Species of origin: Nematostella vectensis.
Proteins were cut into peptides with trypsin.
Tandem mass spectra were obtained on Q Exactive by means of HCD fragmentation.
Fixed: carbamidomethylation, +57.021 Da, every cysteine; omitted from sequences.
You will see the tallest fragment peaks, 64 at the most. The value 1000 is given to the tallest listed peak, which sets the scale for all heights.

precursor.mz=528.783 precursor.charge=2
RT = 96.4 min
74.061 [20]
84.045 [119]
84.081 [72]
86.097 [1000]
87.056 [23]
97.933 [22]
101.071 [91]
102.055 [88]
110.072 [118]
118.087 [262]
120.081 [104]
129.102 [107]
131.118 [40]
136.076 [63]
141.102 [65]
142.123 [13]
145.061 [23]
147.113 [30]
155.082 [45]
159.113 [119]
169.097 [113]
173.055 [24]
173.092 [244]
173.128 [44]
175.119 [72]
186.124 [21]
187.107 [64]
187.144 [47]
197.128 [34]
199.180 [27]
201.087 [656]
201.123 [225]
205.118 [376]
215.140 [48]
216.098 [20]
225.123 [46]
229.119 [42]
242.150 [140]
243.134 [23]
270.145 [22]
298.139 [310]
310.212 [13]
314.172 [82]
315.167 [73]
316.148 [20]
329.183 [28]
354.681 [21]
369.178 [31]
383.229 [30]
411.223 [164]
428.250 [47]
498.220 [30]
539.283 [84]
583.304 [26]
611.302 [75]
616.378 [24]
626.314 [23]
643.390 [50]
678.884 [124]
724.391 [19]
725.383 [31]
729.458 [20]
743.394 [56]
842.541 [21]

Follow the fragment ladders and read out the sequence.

The precursor ion at m/z 528.783 carries charge 2+, so its neutral mass is 1055.551 Da.

y ladder, starting at 19.018 for water plus a proton, read from the C-terminus:
y1 118.087: +99.069 = V
y2 205.118: +87.031 = S
y? 743.394: +538.276 = unidentified residues
Beyond the last y ion, up to the whole peptide (MH+): 313.16 = unidentified residues

b-ion series, N-terminus onward, starting at 1.007 (a proton):
b2 201.087: +200.080 = a mass that would fit A + E
b3 314.172: +113.085 = L/I
b4 411.223: +97.051 = P
b6 611.302: +200.079 = a mass that would fit A + E
b7 724.391: +113.089 = L/I
From the final b ion to the full peptide (MH+, water subtracted): 314.16 = a mass that would fit K + W, or Q + W

Given the precursor mass, the b ion at 724.391 and the y ion at 205.118 break bonds that are 128.06 apart: Q

That gives {200.080}LP{200.079}LQSV; these steps do not settle the rest. L = Leu or Ile.

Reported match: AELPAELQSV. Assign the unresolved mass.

200.080 = AE (calculated 200.080)
200.079 = AE (calculated 200.080)
Calculated mass 1055.550 Da; observed 1055.551 Da.

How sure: almost certain, 99%
Fragment assignments: 84.045 immonium E-H2O | 86.097 immonium L/I | 101.071 immonium Q | 102.055 immonium E | 118.087 y1 | 141.102 internal-PA-CO | 169.097 internal-PA | 173.092 a2 | 187.107 y2-H2O | 201.087 b2 | 205.118 y2 | 215.140 internal-EL-CO | 216.098 internal-QS | 225.123 internal-EL-H2O | 242.150 internal-LQ | 243.134 internal-EL | 298.139 internal-PAE | 314.172 b3 | 315.167 y3-H2O | 316.148 y3-NH3 | 329.183 internal-LQS | 383.229 a4 | 411.223 b4 | 428.250 y4-H2O | 539.283 internal-PAELQ | 611.302 b6 | 626.314 internal-PAELQS | 724.391 b7 | 725.383 y7-H2O | 743.394 y7